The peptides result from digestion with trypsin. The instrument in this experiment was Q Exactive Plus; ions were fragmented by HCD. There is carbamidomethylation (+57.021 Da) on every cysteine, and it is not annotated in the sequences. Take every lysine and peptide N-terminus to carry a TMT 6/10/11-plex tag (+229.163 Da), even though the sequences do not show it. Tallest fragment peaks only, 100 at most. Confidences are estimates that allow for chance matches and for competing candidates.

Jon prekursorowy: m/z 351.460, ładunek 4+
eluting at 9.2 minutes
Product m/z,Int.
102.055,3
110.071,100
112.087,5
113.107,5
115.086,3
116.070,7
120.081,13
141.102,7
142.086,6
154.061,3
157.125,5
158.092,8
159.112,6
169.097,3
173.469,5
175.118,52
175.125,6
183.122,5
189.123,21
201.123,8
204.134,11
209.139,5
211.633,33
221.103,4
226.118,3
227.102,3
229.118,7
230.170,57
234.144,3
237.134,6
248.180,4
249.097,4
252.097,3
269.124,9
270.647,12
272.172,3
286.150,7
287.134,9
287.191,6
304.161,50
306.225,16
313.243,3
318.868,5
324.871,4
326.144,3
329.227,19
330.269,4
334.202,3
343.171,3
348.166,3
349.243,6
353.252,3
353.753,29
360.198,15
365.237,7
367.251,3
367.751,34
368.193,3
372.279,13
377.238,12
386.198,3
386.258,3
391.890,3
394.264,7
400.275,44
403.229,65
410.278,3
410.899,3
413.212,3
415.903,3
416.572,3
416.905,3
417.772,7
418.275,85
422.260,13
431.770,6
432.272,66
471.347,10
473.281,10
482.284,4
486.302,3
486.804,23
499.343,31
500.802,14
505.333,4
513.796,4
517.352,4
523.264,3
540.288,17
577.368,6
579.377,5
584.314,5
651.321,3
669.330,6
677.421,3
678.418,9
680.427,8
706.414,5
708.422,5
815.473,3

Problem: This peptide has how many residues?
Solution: Its length is 7 residues.

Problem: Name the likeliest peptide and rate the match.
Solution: FKEHVER
Confidence: firm, 99%

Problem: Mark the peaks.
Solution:
| m/z | ion |
|---|---|
| 110.071 | immonium H |
| 432.272 | b3²⁺ |
| 403.229 | y3 |
| 230.170 | tag ion |
| 175.118 | y1 |
| 304.161 | y2 |
| 367.751 | b2²⁺ |
| 540.288 | y4 |
| 500.802 | b4²⁺ |
| 120.081 | immonium F |
| 377.238 | b1 |
| 270.647 | y4²⁺ |
| 287.134 | y2-NH3 |
| 201.123 | internal VE-CO |
| 158.092 | y1-NH3 |
| 286.150 | y2-H2O |
| 229.118 | internal VE |
| 349.243 | a1 |
| 237.134 | internal HV |
| 669.330 | y5 |
| 112.087 | immonium R-NH3 |
| 209.139 | internal HV-CO |
| 513.796 | y6²⁺ |
| 334.202 | b4³⁺ |
| 102.055 | immonium E |
| 386.198 | y3-NH3 |
| 651.321 | y5-H2O |
| 523.264 | y4-NH3 |

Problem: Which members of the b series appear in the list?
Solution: b1, b2, b3 and b4.